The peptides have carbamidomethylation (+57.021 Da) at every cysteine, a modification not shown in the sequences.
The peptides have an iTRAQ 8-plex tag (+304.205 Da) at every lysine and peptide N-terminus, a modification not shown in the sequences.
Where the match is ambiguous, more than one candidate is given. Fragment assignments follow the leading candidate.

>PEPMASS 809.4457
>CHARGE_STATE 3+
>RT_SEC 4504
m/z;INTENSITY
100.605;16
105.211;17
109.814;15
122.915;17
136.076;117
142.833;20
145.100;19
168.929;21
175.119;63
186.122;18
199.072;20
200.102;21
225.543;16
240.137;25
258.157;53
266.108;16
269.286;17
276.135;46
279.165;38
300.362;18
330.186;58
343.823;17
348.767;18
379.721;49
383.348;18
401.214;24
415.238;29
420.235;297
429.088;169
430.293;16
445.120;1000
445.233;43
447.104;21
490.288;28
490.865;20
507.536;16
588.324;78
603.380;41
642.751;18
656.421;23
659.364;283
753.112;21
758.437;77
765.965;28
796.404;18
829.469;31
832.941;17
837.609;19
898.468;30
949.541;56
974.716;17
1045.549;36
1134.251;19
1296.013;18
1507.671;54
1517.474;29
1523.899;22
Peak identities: {"175.119": "y1", "490.288": "y4", "603.380": "y5", "949.541": "y8", "420.235": "b1", "588.324": "b3", "659.364": "b4", "758.437": "b5", "829.469": "b6", "1045.549": "b8", "258.157": "y2-H2O", "186.122": "y3-H2O(2+)", "656.421": "y6-H2O", "898.468": "b7-H2O", "240.137": "int. PAA", "136.076": "Y immonium"}
Sequences that fit:
* DPAAVASELGYVFQAITLTR: 99%
Mods: only the fixed ones
Elemental formula: C103[13C]7H176N27[15N]O33
Calculated mass: 2425.3160 Da
Share of listed intensity explained: 38%
Cleavages seen: 10 of 19
Source protein: Uroporphyrinogen decarboxylase (Urod, P32362)
Precursor neutral mass: 2425.315 Da

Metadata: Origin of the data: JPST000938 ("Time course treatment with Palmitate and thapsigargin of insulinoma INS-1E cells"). The sample comes from Rattus rattus. Experimental condition: material: INS-1E insulinoma cells; strain: INS-1E. Proteins were proteolysed with trypsin. Precursors were fragmented using HCD; instrument: LTQ Orbitrap Velos.